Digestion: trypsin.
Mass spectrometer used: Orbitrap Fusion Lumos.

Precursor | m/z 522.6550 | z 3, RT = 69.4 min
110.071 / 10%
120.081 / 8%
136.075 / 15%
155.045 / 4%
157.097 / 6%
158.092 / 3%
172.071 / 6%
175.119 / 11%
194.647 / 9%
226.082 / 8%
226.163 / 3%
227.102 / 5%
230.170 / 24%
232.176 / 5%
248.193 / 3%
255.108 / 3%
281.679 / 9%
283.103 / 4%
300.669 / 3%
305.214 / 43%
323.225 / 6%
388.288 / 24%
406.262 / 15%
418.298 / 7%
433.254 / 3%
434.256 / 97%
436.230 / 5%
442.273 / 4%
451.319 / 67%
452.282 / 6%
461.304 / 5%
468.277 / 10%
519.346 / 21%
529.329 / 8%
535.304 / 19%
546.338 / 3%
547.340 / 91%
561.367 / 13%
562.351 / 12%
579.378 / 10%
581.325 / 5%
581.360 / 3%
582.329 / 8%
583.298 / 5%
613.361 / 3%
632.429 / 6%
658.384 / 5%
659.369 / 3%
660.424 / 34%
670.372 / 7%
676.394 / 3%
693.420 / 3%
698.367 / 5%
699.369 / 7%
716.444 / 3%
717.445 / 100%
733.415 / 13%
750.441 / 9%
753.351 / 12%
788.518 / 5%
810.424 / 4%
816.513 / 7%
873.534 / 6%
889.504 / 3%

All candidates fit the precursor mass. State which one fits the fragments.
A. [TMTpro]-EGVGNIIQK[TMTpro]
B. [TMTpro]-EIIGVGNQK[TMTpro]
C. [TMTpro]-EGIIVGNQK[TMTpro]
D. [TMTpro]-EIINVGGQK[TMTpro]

Chosen: B ([TMTpro]-EIIGVGNQK[TMTpro]).

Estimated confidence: very strong
Ions assigned:
  717.445 b4
  434.256 b1
  547.340 b2
  451.319 y1
  305.214 whole tag
  660.424 b3
  519.346 a2
  406.262 a1
  733.415 y4-17
  561.367 y2-18
  562.351 y2-17
  579.378 y2
  750.441 y4
  281.679 y2-17^2+
  529.329 b2-18
  816.513 b5
  172.071 internal-GN
  632.429 a3
  873.534 b6
  157.097 internal-GV
  788.518 a5
  693.420 y3
  676.394 y3-17
  226.163 y1^2+
  889.504 y6-17